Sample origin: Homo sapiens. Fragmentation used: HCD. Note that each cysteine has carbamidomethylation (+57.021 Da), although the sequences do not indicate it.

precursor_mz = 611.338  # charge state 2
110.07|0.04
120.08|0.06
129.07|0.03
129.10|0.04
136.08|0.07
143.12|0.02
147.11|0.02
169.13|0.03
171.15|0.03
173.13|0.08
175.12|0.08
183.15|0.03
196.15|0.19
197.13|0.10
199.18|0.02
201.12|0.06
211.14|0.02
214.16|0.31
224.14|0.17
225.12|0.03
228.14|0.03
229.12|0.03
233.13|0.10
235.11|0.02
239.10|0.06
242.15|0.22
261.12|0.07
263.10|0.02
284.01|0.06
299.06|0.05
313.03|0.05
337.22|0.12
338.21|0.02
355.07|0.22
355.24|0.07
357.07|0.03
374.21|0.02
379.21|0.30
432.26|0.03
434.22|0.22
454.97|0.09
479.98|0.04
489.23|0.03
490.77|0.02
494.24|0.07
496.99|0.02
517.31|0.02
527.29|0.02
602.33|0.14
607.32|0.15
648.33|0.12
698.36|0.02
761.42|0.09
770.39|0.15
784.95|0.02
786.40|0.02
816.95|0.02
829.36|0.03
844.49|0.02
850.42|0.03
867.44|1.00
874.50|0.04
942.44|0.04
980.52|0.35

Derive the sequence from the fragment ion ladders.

Precursor: m/z 611.338; charge: 2+; neutral mass: 1220.661 Da.

Stepping through the y ions from the C-terminus, beginning from water plus a proton (19.018):
y1 175.12: +156.10 = R
y3 379.21: +204.09 = a gap, perhaps F + G
y4 494.24: +115.03 = D
y5 607.32: +113.08 = L/I
y6 770.39: +163.07 = Y
y7 867.44: +97.05 = P
y8 980.52: +113.08 = L/I
Subtracting the last y ion from MH+: 241.15 = a gap, perhaps L/I + Q

b ions in order from the N-terminus, measured from a proton (1.007):
b2 242.15: +241.14 = a gap, perhaps L/I + Q
b3 355.24: +113.09 = L/I

So far the sequence reads <241.14>LPYLD<204.09>R, with masses in place of the unread parts. Leu and Ile weigh the same, so both are written L.

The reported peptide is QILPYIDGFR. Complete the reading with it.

QI accounts for the 241.14 gap (calc. 241.143).
GF accounts for the 204.09 gap (calc. 204.090).
Calculated mass 1220.655 Da; observed 1220.661 Da.

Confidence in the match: 99%
Assignments: 120.08 = F immonium, 136.08 = Y immonium, 175.12 = y1, 183.15 = internal LP-CO, 201.12 = internal ID-CO, 211.14 = internal LP, 214.16 = a2, 224.14 = b2-H2O, 225.12 = b2-NH3, 229.12 = internal ID, 233.13 = internal PY-CO, 242.15 = b2, 261.12 = internal PY, 337.22 = b3-H2O, 338.21 = b3-NH3, 355.24 = b3, 374.21 = internal LPY, 379.21 = y3, 434.22 = y7²⁺, 489.23 = internal PYID, 490.77 = y8²⁺, 494.24 = y4, 602.33 = p-H2O²⁺, 607.32 = y5, 770.39 = y6, 867.44 = y7, 980.52 = y8